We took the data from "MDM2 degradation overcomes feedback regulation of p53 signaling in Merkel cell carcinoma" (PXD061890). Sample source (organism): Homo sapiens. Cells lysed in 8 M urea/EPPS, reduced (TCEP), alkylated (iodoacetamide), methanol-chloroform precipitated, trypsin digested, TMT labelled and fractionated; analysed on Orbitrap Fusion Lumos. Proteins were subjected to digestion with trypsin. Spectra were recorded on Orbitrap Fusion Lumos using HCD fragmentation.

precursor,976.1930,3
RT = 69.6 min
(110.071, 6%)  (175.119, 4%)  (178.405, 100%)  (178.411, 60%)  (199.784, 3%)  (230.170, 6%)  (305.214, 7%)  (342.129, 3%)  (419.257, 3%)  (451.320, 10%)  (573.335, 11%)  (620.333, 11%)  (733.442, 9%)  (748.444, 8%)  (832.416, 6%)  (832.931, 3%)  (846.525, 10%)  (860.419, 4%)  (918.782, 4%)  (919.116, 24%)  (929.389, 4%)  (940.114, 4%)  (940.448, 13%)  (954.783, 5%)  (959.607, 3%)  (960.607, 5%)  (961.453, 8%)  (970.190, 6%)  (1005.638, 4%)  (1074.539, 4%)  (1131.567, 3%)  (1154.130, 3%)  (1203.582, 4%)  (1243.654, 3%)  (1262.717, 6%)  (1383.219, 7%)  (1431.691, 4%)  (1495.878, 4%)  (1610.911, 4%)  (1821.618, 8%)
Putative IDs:
1. [TMTpro]-NSNPDEIEIDFETLK[TMTpro]PSTLR (almost certain, 99%)
Mods: a TMTpro tag on the N-terminus and a TMTpro tag on K15
Molecular formula: C116[13C]14H210N28[15N]4O43
Monoisotopic mass: 2925.5581 Da
Bonds covered: 11 of 19
Protein: Bromodomain-containing protein 4 (BRD4, O60885)
Location: 646-665
Taxon: Homo sapiens
Measured neutral mass: 2925.557 Da
Order taken from the database: S2-N3, P4-D5, F11-L14, P16-L19
Labelled peaks: 175.119 = y1, 305.214 = tag ion, 342.129 = int. PDE, 419.257 = b1, 573.335 = y5, 620.333 = b3, 748.444 = y10^2, 832.416 = b5, 961.453 = b6, 970.190 = parent-H2O^3, 1005.638 = y6, 1074.539 = b7, 1154.130 = y17^2, 1203.582 = b8, 1431.691 = b10, 1495.878 = y10, 1610.911 = y11